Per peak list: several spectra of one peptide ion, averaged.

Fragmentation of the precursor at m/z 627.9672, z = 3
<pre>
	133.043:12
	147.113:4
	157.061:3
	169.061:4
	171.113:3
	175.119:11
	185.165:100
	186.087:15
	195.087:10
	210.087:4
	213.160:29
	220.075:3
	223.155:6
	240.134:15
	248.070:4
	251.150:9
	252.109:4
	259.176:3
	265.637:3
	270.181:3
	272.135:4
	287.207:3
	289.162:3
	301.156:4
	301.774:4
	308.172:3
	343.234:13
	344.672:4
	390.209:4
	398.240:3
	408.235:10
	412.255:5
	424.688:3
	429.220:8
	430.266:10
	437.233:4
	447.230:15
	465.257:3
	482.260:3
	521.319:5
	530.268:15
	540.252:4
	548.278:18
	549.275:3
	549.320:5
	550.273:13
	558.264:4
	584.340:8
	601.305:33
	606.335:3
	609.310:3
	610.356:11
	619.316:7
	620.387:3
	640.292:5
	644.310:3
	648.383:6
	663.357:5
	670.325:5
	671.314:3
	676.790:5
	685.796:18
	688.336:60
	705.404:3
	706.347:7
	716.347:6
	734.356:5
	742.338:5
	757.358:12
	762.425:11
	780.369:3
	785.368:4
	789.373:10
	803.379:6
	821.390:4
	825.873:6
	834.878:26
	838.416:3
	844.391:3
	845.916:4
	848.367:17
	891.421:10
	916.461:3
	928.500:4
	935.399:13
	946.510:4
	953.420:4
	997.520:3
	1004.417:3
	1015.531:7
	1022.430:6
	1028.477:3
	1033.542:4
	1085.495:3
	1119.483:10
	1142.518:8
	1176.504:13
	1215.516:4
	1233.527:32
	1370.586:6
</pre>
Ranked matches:
- VLGQLHGGPSSC(+39.99)SATGTNR | high, 99%
Modified residues: cyclised carbamidomethylation on C12; Calculated mass: 1880.8799 Da; Share of listed intensity explained: 49%; Bond coverage: 15 of 18
What each peak is: 185.165: a2 | 688.336: y7-H2O | 601.305: y6-H2O | 213.160: b2 | 548.278: y5 | 530.268: y5-H2O | 186.087: GQ internal | 447.230: y4 | 762.425: b8 | 175.119: y1 | 195.087: HG internal | 251.150: LH internal | 429.220: y4-H2O | 706.347: y7 | 619.316: y6 | 1015.531: b11-H2O | 648.383: b6 | 223.155: LH-CO internal | 412.255: LGQL internal | 252.109: HGG internal | 928.500: b10-H2O | 344.672: y7-H2O++ | 390.209: y3 | 1033.542: b11 | 301.156: y6-H2O++ | 946.510: b10 | 272.135: y2-NH3 | 398.240: b4 | 705.404: b7 | 289.162: y2 | 308.172: LHG internal | 549.275: y5 13C | 620.387: a6 | 270.181: b3 | 265.637: y5-H2O++ | 171.113: LG internal

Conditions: Taxon: Escherichia coli. Spectra were acquired by HCD fragmentation.